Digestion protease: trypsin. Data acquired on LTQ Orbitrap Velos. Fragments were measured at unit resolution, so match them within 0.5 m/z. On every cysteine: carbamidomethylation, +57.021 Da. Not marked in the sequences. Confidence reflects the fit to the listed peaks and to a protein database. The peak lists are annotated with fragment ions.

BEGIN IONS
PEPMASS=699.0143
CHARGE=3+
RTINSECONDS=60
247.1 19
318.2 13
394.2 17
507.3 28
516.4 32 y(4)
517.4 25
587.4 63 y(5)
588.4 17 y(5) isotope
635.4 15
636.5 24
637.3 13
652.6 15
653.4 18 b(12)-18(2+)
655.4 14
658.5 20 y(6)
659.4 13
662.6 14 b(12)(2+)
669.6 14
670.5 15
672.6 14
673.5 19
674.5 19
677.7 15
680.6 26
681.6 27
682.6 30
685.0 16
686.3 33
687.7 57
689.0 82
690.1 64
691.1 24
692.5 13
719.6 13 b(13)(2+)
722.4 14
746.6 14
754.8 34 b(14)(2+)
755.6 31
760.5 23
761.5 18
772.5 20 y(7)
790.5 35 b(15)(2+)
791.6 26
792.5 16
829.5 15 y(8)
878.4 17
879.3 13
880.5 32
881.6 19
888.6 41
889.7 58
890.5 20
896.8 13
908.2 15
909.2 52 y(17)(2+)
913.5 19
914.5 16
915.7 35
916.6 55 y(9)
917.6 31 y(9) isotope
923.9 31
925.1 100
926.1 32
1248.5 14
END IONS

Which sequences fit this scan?
MFAYATHPIFSGNAANNLR [good, 90%]

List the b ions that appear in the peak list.
b12, b13, b14 and b15.

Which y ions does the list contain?
y4, y5, y6, y7, y8, y9 and y17.

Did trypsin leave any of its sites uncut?
None present.

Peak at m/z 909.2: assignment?
The identity of the m/z 909.2 peak is y(17)(2+): the last 17 residues (AYATHPIFSGNAANNLR), charge 2+.